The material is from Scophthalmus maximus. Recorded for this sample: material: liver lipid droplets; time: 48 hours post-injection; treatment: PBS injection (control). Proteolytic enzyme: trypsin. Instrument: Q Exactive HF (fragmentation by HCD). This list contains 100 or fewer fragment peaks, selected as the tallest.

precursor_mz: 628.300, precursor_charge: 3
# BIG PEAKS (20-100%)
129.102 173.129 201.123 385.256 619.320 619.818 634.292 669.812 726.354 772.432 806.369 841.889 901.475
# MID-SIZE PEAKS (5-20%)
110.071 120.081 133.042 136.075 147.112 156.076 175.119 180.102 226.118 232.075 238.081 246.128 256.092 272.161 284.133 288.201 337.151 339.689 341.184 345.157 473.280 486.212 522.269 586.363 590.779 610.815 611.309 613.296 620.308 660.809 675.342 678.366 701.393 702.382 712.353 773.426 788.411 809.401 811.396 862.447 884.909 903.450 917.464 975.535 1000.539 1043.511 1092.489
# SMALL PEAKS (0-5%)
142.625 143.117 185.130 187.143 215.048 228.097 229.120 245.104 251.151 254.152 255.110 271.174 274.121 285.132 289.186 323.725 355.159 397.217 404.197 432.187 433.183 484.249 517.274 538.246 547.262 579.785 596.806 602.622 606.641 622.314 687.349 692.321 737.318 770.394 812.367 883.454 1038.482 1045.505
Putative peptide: SLAC[Carbamidomethyl]IASSNWDRPYSR [0.99]
Explained intensity: 52%
Bond coverage: 10 of 15
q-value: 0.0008
Residues the ladder does not order: S1-L2, N9-D11, P13-S15
Ion assignments: 133.042 -> imm C(cam); 136.075 -> imm Y; 173.129 -> a2; 175.119 -> y1; 185.130 -> int. LA; 201.123 -> b2; 232.075 -> int. AC[Carbamidomethyl]; 246.128 -> int. C[Carbamidomethyl]I-28; 254.152 -> b3-18; 272.161 -> b3; 274.121 -> int. C[Carbamidomethyl]I; 339.689 -> y5^2; 345.157 -> int. LAC[Carbamidomethyl]; 404.197 -> a4; 432.187 -> b4; 522.269 -> y4; 547.262 -> y8^2; 590.779 -> y9^2; 634.292 -> y10^2; 660.809 -> y11-18^2; 669.812 -> y11^2; 678.366 -> y5; 726.354 -> y12^2; 806.369 -> y13^2; 841.889 -> y14^2